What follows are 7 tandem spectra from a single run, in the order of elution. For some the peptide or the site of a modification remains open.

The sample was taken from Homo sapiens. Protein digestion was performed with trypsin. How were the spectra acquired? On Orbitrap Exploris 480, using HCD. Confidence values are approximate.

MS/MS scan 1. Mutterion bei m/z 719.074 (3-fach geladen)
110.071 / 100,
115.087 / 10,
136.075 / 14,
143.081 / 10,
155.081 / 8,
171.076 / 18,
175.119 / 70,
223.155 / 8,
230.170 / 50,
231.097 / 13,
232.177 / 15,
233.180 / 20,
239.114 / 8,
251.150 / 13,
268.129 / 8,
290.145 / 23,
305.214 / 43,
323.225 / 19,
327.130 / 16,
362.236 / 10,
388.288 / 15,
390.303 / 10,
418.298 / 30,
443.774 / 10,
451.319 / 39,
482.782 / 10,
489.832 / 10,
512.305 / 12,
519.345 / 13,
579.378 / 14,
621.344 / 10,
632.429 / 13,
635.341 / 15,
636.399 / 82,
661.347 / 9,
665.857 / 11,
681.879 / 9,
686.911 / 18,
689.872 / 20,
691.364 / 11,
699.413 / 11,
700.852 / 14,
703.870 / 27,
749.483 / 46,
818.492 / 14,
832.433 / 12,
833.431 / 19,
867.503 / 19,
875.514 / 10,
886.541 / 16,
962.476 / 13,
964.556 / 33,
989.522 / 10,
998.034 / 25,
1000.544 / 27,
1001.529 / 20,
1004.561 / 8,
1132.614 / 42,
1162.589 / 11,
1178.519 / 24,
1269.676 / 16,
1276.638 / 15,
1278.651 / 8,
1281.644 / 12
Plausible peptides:
#1 [TMTpro]-LTIGEGQ[Deamidated]QHHLGGAK[TMTpro]	90%
#2 [TMTpro]-LTIGEGQQ[Deamidated]HHLGGAK[TMTpro]	5%
Modified residues: a TMTpro tag on the N-terminus, deamidation on Q7 and a TMTpro tag on K15
Monoisotopic mass: 2154.2042 Da
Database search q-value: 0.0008
Assignments, assuming the first: 110.071 = immonium H | 223.155 = int(HL-CO) | 251.150 = int(HL) | 305.214 = whole tag | 390.303 = a1 | 418.298 = b1 | 443.774 = y6^2 | 451.319 = y1 | 512.305 = y7^2 | 519.345 = b2 | 579.378 = y3 | 632.429 = b3 | 635.341 = b9^2 | 636.399 = y4 | 703.870 = b10^2 | 749.483 = y5 | 818.492 = b5 | 875.514 = b6 | 886.541 = y6 | 1004.561 = b7 | 1132.614 = b8 | 1269.676 = b9

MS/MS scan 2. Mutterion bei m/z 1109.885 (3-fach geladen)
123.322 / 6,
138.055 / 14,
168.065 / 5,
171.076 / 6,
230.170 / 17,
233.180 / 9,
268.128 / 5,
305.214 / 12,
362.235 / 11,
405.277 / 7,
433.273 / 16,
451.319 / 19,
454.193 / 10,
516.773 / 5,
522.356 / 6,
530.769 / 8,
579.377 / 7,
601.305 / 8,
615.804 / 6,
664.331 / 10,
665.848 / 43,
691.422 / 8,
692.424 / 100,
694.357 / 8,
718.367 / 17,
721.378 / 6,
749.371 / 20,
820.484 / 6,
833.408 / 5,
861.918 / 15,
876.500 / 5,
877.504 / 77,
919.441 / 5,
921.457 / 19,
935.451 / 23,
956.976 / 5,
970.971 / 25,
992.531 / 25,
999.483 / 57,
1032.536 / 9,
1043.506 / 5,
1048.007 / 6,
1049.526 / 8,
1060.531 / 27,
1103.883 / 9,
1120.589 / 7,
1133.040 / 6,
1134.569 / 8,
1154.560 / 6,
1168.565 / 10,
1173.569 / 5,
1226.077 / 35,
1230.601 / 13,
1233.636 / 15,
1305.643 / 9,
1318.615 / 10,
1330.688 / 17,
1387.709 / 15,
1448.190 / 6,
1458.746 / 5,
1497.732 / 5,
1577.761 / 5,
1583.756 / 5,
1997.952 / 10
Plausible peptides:
#1 [TMTpro]-GAP[Oxidation]GDRGEP[Oxidation]GPP[Oxidation]GPAGFAGPP[Oxidation]GADGQP[Oxidation]GAK[TMTpro]	70%
Assignments: 171.076 = int(P[Oxidation]G) | 268.128 = int(P[Oxidation]GP) | 305.214 = whole tag | 362.235 = b1 | 405.277 = a2 | 433.273 = b2 | 451.319 = y1 | 454.193 = int(PP[Oxidation]GAD) | 522.356 = y2 | 530.769 = b8^2 | 579.377 = y3 | 615.804 = b10^2 | 664.331 = b11^2 | 665.848 = y11^2 | 692.424 = y4 | 694.357 = y12^2 | 718.367 = b5 | 749.371 = b13^2 | 820.484 = y5 | 833.408 = b15^2 | 861.918 = b16^2 | 877.504 = y6 | 935.451 = b17^2 | 970.971 = b18^2 | 992.531 = y7 | 999.483 = b19^2 | 1032.536 = a8 | 1043.506 = b8-NH3 | 1048.007 = b20^2 | 1049.526 = y20^2 | 1060.531 = b8 | 1103.883 = prec-H2O^3 | 1120.589 = y9 | 1133.040 = b22^2 | 1134.569 = y22^2 | 1168.565 = b23^2 | 1173.569 = b9 | 1226.077 = b24^2 | 1230.601 = b10 | 1233.636 = y10 | 1305.643 = y25^2 | 1318.615 = b26^2 | 1330.688 = y11 | 1387.709 = y12 | 1448.190 = y28^2 | 1458.746 = y13 | 1497.732 = b13 | 1577.761 = b14-NH3 | 1997.952 = b19

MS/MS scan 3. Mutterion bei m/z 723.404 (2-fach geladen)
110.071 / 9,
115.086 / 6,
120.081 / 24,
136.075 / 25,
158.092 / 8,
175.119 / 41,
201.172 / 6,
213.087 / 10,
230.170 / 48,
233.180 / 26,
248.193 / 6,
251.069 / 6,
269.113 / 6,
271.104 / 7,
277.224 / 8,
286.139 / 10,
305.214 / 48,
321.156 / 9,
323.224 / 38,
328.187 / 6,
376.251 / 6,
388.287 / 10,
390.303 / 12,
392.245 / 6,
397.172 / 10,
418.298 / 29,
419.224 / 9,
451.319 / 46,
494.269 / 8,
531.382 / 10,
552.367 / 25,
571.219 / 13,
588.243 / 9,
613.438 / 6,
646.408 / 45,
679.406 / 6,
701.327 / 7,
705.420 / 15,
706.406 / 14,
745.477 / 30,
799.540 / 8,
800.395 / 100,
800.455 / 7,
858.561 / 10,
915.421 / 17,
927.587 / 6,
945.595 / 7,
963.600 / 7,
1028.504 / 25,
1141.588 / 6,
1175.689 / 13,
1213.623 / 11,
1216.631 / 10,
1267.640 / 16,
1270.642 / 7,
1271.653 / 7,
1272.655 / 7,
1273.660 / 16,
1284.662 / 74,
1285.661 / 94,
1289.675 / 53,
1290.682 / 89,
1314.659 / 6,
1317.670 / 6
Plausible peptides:
#1 [TMTpro]-LIDVISM[Dioxidation]YR	90%
Modified residues: a TMTpro tag on the N-terminus and dioxidation on M7
Monoisotopic mass: 1444.7920 Da
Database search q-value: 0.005
Assignments: 136.075 = immonium Y | 158.092 = y1-NH3 | 175.119 = y1 | 305.214 = whole tag | 321.156 = y2-NH3 | 328.187 = int(IDV) | 390.303 = a1 | 418.298 = b1 | 531.382 = b2 | 571.219 = y4-NH3 | 588.243 = y4 | 646.408 = b3 | 701.327 = y5 | 745.477 = b4 | 800.395 = y6 | 858.561 = b5 | 915.421 = y7 | 927.587 = b6-H2O | 945.595 = b6 | 1028.504 = y8

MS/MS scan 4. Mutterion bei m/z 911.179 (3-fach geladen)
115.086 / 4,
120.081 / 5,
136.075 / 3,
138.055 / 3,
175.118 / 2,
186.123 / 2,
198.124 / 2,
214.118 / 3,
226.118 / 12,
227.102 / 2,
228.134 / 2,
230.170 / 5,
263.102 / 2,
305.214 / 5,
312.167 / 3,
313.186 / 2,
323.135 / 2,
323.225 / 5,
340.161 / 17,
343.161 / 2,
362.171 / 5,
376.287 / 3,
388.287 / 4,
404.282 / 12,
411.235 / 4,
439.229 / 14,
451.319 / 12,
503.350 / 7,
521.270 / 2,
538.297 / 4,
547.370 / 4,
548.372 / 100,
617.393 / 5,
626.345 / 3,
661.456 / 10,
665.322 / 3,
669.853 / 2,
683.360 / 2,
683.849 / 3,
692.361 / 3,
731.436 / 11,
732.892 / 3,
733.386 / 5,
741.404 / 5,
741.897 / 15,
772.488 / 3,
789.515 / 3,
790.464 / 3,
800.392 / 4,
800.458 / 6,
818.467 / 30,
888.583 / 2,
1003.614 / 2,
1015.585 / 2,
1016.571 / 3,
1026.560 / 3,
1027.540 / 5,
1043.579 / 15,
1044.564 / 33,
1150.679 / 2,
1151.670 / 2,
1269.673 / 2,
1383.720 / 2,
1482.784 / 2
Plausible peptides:
#1 [TMTpro]-VVNNSPQ[Deamidated]PQNVVFDVQIPK[TMTpro]	85%
#2 [TMTpro]-VVNNSPQPQ[Deamidated]NVVFDVQIPK[TMTpro]	10%
Modified residues: a TMTpro tag on the N-terminus, deamidation on Q7 and a TMTpro tag on K19
Monoisotopic mass: 2730.5202 Da
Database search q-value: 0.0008
Assignments, assuming the first: 120.081 = immonium F | 186.123 = int(VN-CO) | 198.124 = int(PQ-CO) | 214.118 = int(VN) | 226.118 = int(PQ) | 227.102 = int(PQ[Deamidated]) | 228.134 = int(VQ) | 263.102 = int(FD) | 305.214 = whole tag | 313.186 = int(NVV) | 340.161 = int(PQN) | 343.161 = int(DVQ) | 362.171 = int(VFD) | 376.287 = a1 | 404.282 = b1 | 439.229 = int(PQNV) | 451.319 = y1 | 503.350 = b2 | 538.297 = int(PQNVV) | 548.372 = y2 | 617.393 = b3 | 661.456 = y3 | 665.322 = int(PQ[Deamidated]PQNV) | 731.436 = b4 | 772.488 = y4-NH3 | 789.515 = y4 | 800.458 = b5-H2O | 818.467 = b5 | 888.583 = y5 | 1003.614 = y6 | 1016.571 = a7 | 1026.560 = b7-H2O | 1027.540 = b7-NH3 | 1044.564 = b7 | 1150.679 = y7 | 1269.673 = b9 | 1383.720 = b10 | 1482.784 = b11

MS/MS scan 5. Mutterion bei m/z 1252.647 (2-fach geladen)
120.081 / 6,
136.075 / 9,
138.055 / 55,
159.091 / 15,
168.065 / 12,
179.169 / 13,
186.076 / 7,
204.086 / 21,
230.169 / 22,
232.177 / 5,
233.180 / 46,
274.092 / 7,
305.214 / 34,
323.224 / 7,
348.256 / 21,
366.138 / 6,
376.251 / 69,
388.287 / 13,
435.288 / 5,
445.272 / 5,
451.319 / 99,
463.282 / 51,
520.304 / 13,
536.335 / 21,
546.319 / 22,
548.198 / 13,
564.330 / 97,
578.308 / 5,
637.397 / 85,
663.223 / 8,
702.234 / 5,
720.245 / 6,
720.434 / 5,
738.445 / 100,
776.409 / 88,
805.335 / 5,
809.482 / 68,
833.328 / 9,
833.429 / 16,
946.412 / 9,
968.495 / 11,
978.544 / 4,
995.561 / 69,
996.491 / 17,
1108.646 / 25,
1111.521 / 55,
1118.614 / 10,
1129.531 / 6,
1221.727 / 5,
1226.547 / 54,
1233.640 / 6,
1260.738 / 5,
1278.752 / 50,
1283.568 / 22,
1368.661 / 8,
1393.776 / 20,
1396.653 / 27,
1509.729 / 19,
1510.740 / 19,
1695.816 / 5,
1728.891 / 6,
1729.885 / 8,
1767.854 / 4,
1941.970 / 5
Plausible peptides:
#1 [TMTpro]-ASTPN[Deamidated]GYDN[Deamidated]GIIWATWK[TMTpro]	98%
Modified residues: a TMTpro tag on the N-terminus, deamidation on N5, deamidation on N9 and a TMTpro tag on K17
Monoisotopic mass: 2503.2880 Da
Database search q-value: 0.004
Assignments: 136.075 = immonium Y | 159.091 = immonium W | 305.214 = whole tag | 348.256 = a1 | 376.251 = b1 | 435.288 = a2 | 445.272 = b2-H2O | 451.319 = y1 | 463.282 = b2 | 536.335 = a3 | 546.319 = b3-H2O | 548.198 = int(PN[Deamidated]GYD) | 564.330 = b3 | 637.397 = y2 | 663.223 = int(PN[Deamidated]GYDN[Deamidated]) | 720.434 = y3-H2O | 738.445 = y3 | 776.409 = b5 | 809.482 = y4 | 833.429 = b6 | 968.495 = a7 | 995.561 = y5 | 996.491 = b7 | 1108.646 = y6 | 1111.521 = b8 | 1221.727 = y7 | 1226.547 = b9 | 1260.738 = y8-H2O | 1278.752 = y8 | 1283.568 = b10 | 1368.661 = a11 | 1393.776 = y9 | 1396.653 = b11 | 1509.729 = b12 | 1510.740 = b12 iso1 | 1695.816 = b13 | 1728.891 = y12 | 1729.885 = y12 iso1

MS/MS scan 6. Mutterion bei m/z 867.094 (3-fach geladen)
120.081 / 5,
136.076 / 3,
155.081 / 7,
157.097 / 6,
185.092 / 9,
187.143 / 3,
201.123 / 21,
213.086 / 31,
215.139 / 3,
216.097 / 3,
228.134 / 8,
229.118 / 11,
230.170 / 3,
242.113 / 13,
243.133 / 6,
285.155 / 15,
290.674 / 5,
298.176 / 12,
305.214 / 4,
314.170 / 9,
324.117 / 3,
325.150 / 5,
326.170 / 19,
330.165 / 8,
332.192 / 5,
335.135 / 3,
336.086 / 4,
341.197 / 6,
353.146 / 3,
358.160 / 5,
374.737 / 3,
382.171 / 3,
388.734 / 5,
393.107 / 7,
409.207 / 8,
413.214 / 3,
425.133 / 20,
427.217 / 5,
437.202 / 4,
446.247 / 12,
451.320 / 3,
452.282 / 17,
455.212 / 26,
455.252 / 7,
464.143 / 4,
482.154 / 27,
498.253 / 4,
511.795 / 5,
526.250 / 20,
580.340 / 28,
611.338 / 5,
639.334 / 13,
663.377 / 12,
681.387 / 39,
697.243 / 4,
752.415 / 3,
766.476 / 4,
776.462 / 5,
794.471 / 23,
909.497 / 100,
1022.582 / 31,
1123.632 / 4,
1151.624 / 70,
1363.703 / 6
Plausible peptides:
#1 [TMTpro]-FQTIDIEPDIEALLSQGPSC[Trioxidation]A	85%
Modified residues: a TMTpro tag on the N-terminus and trioxidation on C20
Monoisotopic mass: 2598.2696 Da
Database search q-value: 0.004
Assignments: 120.081 = immonium F | 155.081 = int(GP) | 157.097 = int(PS-CO) | 185.092 = int(PS) | 187.143 = int(TI-CO) | 201.123 = int(LS) | 213.086 = int(PD) | 215.139 = int(TI) | 216.097 = int(SQ) | 229.118 = int(ID) | 242.113 = int(GPS) | 243.133 = int(IE) | 305.214 = whole tag | 314.170 = int(IEA) | 326.170 = int(PDI) | 330.165 = int(TID) | 336.086 = int(PSC[Trioxidation]) | 358.160 = int(DIE) | 393.107 = int(GPSC[Trioxidation]) | 425.133 = y4 | 452.282 = b1 | 455.212 = int(DIEP) | 464.143 = y5-H2O | 482.154 = y5 | 526.250 = int(PDIEA) | 580.340 = b2 | 639.334 = int(PDIEAL) | 663.377 = b3-H2O | 681.387 = b3 | 697.243 = y7 | 766.476 = a4 | 776.462 = b4-H2O | 794.471 = b4 | 909.497 = b5 | 1022.582 = b6 | 1123.632 = a7 | 1151.624 = b7 | 1363.703 = b9

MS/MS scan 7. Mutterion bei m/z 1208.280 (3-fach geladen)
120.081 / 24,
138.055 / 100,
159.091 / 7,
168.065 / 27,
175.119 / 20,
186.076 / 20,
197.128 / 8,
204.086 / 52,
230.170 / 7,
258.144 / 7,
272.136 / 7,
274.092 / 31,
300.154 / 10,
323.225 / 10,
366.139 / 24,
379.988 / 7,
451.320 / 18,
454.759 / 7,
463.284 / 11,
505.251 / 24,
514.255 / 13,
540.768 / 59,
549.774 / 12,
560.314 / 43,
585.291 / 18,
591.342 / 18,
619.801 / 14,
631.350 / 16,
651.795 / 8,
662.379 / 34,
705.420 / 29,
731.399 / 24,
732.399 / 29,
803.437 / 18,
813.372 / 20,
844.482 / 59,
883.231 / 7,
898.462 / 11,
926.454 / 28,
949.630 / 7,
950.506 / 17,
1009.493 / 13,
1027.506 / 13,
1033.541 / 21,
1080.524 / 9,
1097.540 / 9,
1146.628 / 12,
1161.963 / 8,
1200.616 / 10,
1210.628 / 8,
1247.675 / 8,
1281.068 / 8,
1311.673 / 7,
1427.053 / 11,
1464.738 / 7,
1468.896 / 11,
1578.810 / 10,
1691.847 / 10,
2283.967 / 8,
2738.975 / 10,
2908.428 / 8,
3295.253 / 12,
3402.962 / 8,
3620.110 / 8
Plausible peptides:
#1 [TMTpro]-GTQAC[Trioxidation]ITAASAVSGIIADLDTTIM[Oxidation]FATAGTLNR	40%
Assignments: 120.081 = immonium F | 175.119 = y1 | 258.144 = int(SAV) | 272.136 = y2-NH3 | 300.154 = int(IAD) | 463.284 = b2 | 560.314 = y5 | 591.342 = b3 | 631.350 = y6 | 662.379 = b4 | 732.399 = y7 | 803.437 = y8 | 813.372 = b5 | 898.462 = a6 | 926.454 = b6 | 950.506 = y9 | 1009.493 = b7-H2O | 1027.506 = b7 | 1033.541 = y10-CH4SO | 1080.524 = b8-H2O | 1097.540 = y10 | 1146.628 = y11-CH4SO | 1210.628 = y11 | 1247.675 = y12-CH4SO | 1311.673 = y12